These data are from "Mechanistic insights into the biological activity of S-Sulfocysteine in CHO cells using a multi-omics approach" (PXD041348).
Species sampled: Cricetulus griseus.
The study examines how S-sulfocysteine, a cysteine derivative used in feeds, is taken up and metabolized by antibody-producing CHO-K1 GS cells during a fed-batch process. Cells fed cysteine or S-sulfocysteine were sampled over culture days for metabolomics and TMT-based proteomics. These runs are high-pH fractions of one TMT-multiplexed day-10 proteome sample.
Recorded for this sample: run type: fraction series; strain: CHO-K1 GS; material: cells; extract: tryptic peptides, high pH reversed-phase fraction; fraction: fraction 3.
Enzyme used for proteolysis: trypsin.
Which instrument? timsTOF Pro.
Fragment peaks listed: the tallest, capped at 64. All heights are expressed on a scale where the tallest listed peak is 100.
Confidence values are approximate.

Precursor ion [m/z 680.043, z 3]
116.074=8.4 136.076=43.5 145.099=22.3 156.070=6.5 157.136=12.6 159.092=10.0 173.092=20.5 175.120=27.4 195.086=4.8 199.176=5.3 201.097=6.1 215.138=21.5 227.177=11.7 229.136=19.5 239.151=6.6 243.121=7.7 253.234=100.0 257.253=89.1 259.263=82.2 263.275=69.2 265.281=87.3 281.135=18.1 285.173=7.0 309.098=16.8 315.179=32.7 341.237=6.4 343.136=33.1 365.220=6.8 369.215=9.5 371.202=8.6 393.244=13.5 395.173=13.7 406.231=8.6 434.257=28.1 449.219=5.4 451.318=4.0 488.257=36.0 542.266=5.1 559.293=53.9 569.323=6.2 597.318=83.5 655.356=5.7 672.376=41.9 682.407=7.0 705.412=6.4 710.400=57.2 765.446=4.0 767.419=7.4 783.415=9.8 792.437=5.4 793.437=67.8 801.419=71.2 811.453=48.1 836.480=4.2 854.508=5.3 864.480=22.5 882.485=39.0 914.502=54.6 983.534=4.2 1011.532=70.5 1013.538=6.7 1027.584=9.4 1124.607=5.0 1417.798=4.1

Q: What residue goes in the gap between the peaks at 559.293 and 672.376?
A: Delta = 113.083; match: leucine or isoleucine (L/I) (residue mass 113.084).

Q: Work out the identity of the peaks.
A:
  175.12 y1 +R
  488.26 y5
  559.29 y6 +A
  672.38 y7 +L
  801.42 y8 +E
  914.50 y9 +L
  1027.58 y10 +I
  434.26 b1 +[TMTpro]-E
  597.32 b2 +Y
  710.40 b3 +L
  811.45 b4 +T
  882.49 b5 +A
  1011.53 b6 +E
  1124.61 b7 +I
  542.27 y6-NH3
  655.36 y7-NH3
  783.42 y8-H2O
  793.44 b4-H2O
  864.48 b5-H2O
  569.32 a2
  682.41 a3
  983.53 a6
  173.09 int. TA
  215.14 int. LT
  227.18 int. IL
  136.08 immonium Y

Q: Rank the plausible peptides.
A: [TMTpro]-EYLTAEILELAGNAAR (99%)

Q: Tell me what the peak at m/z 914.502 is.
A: Peak m/z 914.502 -> y9: the last 9 residues (LELAGNAAR), charge 1+.

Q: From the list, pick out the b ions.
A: b1, b2, b3, b4, b5, b6 and b7.

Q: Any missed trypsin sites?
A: No missed cleavages.